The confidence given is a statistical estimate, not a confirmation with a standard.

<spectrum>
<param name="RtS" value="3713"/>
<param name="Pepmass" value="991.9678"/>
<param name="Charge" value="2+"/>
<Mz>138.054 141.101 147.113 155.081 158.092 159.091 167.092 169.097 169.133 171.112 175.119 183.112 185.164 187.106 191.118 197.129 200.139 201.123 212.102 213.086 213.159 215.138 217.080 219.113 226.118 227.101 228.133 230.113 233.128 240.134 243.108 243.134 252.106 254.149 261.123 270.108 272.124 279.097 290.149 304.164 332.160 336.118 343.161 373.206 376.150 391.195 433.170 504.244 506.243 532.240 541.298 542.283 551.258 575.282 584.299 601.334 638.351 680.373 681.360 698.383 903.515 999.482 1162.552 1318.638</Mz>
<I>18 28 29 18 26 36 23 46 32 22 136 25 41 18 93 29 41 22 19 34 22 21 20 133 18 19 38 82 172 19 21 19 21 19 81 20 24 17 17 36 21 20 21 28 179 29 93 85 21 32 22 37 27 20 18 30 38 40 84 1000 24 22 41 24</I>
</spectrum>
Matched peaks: internal AP-CO 141.101; y1-NH3 158.092; immonium W 159.091; internal AP 169.097; y1 175.119; internal LS-H2O 183.112; a2 191.118; internal LS 201.123; internal DP 213.086; internal SE 217.080; b2 219.113; internal PY-CO 233.128; internal AAP 240.134; internal PY 261.123; internal DGV 272.124; internal YD 279.097; b3 290.149; y2 304.164; internal APY 332.160; internal YDG 336.118; internal PYD 376.150; y3 391.195; internal PYDG 433.170; internal GVYW 506.243; internal PYDGV 532.240; y5-NH3 584.299; y5 601.334; y6-H2O 680.373; y6-NH3 681.360; y6 698.383; y8 999.482; y9 1162.552; y11 1318.638
Shortlist: {"FAAPYDGVYWDPPLSER": "secure, 99%"}
Mods: none; Elemental formula: C94H127N21O27; Precursor mass error: +0.0 ppm; Explained intensity: 75%; Backbone bonds with an ion: 10 of 16; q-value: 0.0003; Measured neutral mass: 1981.921 Da; Order taken from the database: F1-A2, P4-D6, G7-V8, W10-D11, P13-L14

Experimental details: The digestion used trypsin. Fragmentation technique: HCD.